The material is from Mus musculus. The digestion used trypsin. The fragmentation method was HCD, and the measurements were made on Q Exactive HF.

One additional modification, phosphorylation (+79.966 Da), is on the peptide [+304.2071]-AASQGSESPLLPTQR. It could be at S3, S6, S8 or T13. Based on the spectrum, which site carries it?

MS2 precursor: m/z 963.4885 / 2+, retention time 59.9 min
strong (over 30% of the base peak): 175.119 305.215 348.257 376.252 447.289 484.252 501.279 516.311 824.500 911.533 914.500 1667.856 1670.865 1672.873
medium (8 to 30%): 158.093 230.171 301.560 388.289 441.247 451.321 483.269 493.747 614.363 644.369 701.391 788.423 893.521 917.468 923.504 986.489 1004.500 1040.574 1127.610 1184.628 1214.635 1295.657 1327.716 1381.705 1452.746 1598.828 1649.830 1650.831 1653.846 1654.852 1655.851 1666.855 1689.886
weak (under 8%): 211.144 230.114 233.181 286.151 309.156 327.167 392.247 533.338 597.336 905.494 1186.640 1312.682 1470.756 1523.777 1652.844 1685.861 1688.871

The peptide is [+304.2071]-AAS[+79.9663]QGSESPLLPTQR, with the modification on S3. The signal assigned to y10 at 1127.610, y11 at 1184.628 and y12 at 1312.682 is compatible with S3 and not with S6. Looking at y8 at 911.533, y10 at 1127.610 and y11 at 1184.628, the match is with S3, not with S8. Looking at y4 at 501.279, y7 at 824.500 and y8 at 911.533, the match is with S3, not with T13.

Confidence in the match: firm, 99%
Peak labels: 175.119 (y1), 501.279 (y4), 614.363 (y5), 824.500 (y7), 911.533 (y8), 1040.574 (y9), 1127.610 (y10), 1184.628 (y11), 1312.682 (y12), 376.252 (b1), 447.289 (b2), 158.093 (y1-17), 286.151 (y2-17), 483.269 (y4-18), 484.252 (y4-17), 597.336 (y5-17), 893.521 (y8-18), 1295.657 (y12-17), 1381.705 (y13-98), 1452.746 (y14-98), 516.311 (b3-98), 644.369 (b4-98), 701.391 (b5-98), 788.423 (b6-98), 917.468 (b7-98), 1004.500 (b8-98), 1214.635 (b10-98), 1327.716 (b11-98), 348.257 (a1), 914.500 (precursor-98^2), 211.144 (PL internal), 230.114 (TQ internal), 309.156 (PTQ-18 internal), 327.167 (PTQ internal), 305.215 (tag ion)